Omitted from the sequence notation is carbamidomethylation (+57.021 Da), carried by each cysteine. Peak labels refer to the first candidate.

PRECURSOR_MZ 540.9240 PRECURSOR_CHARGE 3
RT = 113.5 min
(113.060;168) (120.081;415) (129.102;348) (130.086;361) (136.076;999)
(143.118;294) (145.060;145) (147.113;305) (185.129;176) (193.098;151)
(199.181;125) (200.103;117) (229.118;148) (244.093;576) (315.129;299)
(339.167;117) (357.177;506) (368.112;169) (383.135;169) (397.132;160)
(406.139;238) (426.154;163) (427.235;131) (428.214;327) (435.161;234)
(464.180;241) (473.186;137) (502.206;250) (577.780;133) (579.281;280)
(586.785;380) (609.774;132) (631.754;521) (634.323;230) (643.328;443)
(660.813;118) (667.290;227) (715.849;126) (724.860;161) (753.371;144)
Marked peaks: imm. F 120.081; y1-H2O 129.102; y1-NH3 130.086; imm. Y 136.076; a2 145.060; y1 147.113; y10-H2O^2 577.780; y10^2 586.785; y11-H2O^2 634.323; y11^2 643.328; y12-H2O^2 715.849; y12^2 724.860; y13^2 753.371
Proposed peptide: DGYISNGELFQVLK, carrying a calcium ion in place of two protons (+37.947 Da) at an undetermined site (confidence 0.40)
Measured neutral mass: 1619.750 Da

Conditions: Material from Bos taurus was analysed. Enzyme: trypsin. MS instrument: Orbitrap Exploris 480 | fragmentation: HCD.